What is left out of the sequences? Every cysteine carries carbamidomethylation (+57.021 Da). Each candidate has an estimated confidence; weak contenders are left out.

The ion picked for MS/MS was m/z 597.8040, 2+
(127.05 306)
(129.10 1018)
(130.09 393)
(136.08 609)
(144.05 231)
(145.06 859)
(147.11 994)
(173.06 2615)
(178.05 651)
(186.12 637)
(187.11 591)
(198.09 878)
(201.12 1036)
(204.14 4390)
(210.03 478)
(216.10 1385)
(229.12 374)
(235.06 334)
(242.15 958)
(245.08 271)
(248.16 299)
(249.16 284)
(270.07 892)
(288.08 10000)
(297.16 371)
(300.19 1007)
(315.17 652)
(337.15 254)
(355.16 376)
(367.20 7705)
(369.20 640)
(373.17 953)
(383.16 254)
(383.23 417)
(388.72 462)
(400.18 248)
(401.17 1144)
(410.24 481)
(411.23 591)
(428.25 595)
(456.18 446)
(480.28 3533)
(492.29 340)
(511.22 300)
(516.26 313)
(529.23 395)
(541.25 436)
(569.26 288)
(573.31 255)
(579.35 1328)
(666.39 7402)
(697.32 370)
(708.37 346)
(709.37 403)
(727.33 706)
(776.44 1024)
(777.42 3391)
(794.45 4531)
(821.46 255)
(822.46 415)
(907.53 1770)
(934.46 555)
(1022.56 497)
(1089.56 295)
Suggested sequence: DGDLQSVIYGK 99%
Modifications: none
Chemical formula: C52H83N13O19
Mass error: +0.5 ppm
Share of listed intensity explained: 86%
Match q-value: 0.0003
Fragment matches: 129.10 -> y1-18 | 130.09 -> y1-17 | 136.08 -> Y immonium | 145.06 -> a2 | 147.11 -> y1 | 173.06 -> b2 | 186.12 -> y2-18 | 187.11 -> y2-17 | 198.09 -> int QS-18 | 201.12 -> int DL-28 | 204.14 -> y2 | 216.10 -> int QS | 229.12 -> int DL | 242.15 -> int LQ | 270.07 -> b3-18 | 288.08 -> b3 | 297.16 -> int QSV-18 | 300.19 -> int SVI | 315.17 -> int QSV | 367.20 -> y3 | 373.17 -> a4 | 383.16 -> b4-18 | 388.72 -> y7-18^2+ | 401.17 -> b4 | 428.25 -> int LQSV | 480.28 -> y4 | 511.22 -> b5-18 | 529.23 -> b5 | 579.35 -> y5 | 666.39 -> y6 | 697.32 -> b7-18 | 776.44 -> y7-18 | 777.42 -> y7-17 | 794.45 -> y7 | 907.53 -> y8 | 1022.56 -> y9

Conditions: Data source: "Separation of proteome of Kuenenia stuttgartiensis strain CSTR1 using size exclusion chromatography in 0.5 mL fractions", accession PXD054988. Taxonomy: Candidatus Kuenenia stuttgartensis. Sample details: run type: fraction series; strain: CSTR1; material: cell extract; extract: size exclusion fraction F3 (0.5 mL); fraction: F3. Digestion protease: trypsin. Acquired on Orbitrap Fusion with HCD.